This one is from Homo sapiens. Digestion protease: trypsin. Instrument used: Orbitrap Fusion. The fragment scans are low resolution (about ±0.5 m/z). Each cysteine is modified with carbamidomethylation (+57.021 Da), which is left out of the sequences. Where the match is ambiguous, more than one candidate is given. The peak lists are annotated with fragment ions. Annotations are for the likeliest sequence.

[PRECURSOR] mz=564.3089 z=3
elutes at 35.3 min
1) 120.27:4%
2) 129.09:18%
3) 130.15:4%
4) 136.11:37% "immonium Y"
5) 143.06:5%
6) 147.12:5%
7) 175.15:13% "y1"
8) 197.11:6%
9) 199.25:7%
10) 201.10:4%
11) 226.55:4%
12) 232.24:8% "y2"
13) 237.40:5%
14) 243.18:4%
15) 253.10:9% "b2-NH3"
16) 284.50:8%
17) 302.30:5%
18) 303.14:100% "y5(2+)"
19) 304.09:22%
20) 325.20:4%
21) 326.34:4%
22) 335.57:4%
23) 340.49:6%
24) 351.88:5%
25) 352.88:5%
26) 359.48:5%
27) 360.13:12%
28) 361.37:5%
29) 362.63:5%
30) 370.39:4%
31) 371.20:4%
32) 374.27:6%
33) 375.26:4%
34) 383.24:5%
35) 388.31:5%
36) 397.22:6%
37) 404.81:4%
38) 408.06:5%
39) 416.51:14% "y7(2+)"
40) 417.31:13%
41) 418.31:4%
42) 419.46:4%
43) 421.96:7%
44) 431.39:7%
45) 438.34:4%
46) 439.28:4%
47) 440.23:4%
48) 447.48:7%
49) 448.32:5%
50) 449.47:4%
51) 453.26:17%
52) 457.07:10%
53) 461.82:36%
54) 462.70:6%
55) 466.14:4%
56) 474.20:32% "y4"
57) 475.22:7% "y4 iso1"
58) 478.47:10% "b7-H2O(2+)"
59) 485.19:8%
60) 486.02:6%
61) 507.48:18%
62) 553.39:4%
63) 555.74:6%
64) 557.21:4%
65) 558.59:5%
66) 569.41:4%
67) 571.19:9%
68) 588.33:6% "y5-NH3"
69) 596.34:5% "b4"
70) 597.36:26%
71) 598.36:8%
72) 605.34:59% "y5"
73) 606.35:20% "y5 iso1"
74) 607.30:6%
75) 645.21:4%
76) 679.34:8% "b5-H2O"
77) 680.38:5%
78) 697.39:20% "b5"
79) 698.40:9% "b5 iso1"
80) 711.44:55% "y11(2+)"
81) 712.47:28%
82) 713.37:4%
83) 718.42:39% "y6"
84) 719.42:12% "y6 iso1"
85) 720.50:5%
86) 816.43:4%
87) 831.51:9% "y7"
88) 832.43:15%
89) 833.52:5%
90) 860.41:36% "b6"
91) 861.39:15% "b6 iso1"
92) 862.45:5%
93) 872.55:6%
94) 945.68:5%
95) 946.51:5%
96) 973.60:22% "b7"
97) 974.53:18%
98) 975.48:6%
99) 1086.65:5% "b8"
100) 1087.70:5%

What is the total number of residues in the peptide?
Residue count: 13.

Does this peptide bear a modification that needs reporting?
No modification to report.

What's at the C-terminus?
Arginine [R].

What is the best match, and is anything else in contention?
* IRYYTYLIMNKGR - 0.99